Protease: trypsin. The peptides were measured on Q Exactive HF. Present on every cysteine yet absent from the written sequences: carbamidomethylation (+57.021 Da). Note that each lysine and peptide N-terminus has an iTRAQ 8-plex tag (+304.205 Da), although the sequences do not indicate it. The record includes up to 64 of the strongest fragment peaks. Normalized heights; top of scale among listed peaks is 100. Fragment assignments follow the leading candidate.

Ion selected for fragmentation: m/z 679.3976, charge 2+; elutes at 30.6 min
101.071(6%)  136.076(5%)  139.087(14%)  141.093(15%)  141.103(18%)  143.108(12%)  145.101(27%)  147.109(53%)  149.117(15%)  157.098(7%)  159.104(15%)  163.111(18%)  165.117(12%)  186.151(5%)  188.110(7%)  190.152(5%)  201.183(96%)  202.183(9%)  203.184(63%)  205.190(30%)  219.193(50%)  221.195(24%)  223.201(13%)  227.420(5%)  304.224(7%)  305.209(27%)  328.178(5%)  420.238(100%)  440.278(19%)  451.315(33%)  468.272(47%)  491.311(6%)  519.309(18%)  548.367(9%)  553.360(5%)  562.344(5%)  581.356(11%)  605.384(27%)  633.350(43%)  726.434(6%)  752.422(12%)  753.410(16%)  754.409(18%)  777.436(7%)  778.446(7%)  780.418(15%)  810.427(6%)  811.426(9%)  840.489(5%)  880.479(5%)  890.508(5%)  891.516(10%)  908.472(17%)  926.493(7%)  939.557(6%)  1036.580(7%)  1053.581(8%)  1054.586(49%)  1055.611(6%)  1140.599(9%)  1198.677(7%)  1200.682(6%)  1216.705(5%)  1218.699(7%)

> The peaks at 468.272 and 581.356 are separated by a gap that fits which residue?
The spacing of 113.084 matches leucine or isoleucine (L/I), whose residue mass is 113.084.

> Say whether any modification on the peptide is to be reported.
No, none to report.

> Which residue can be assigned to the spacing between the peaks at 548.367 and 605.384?
The peaks are 57.017 apart, matching glycine (G) with residue mass 57.021.

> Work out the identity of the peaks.
y1 451.32, y2 548.37, y3 605.38, y5 777.44, b1 468.27, b2 581.36, b5 810.43, a1 440.28, a2 553.36, immonium Y 136.08, tag ion 305.21

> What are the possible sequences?
#1 YLGDGPK (0.95)

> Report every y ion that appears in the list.
y1, y2, y3 and y5.